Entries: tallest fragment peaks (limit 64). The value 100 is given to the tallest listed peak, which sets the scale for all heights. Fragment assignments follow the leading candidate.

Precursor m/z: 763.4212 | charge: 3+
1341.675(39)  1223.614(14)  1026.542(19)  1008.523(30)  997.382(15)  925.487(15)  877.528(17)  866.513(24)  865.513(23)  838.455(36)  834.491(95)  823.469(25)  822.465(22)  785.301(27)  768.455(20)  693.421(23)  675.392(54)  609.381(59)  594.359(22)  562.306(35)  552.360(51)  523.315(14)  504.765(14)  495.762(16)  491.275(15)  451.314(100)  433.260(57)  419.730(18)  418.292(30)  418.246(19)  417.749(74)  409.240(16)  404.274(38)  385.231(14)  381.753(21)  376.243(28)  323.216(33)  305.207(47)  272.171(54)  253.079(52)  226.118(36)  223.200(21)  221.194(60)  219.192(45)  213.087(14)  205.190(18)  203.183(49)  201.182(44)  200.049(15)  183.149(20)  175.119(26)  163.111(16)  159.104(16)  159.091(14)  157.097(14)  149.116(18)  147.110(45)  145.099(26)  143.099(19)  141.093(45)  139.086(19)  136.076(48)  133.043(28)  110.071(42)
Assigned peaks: 451.31 = y1 +K[iTRAQ8plex]; 552.36 = y2 +T; 609.38 = y3 +G; 834.49 = y5 +PQ; 417.75 = y5 2+; 562.31 = b2 +[iTRAQ8plex]-QE; 675.39 = b3 +L; 838.46 = b4 +Y; 925.49 = b5 +S; 1026.54 = b6 +T; 1341.68 = b9 +LSD; 409.24 = y5-NH3 2+; 1008.52 = b6-H2O; 136.08 = Y immonium; 305.21 = whole tag
Best hit: [iTRAQ8plex]-QELYSTLSDLPQGTK[iTRAQ8plex]
Conf.: very strong
Chemical formula: C87[13C]14H166N24[15N]2O33
Share of listed intensity explained: 35%
Taxon: Penaeus vannamei
Precursor neutral mass: 2287.242 Da
Specificity: one end was not made by the enzyme
Residues whose order the peaks leave open: Q1-E2, L7-D9, P11-Q12

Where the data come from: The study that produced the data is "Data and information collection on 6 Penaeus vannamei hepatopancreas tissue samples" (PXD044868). The biological source of the sample is Penaeus vannamei. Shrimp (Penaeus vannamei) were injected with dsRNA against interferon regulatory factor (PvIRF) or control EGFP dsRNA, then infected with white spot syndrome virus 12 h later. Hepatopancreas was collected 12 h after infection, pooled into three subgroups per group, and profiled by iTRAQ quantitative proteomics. Recorded for this sample: material: hepatopancreas; treatment: white spot syndrome virus infection; time: 12 h post infection. The digesting enzyme was trypsin. MS instrument: Q Exactive HF.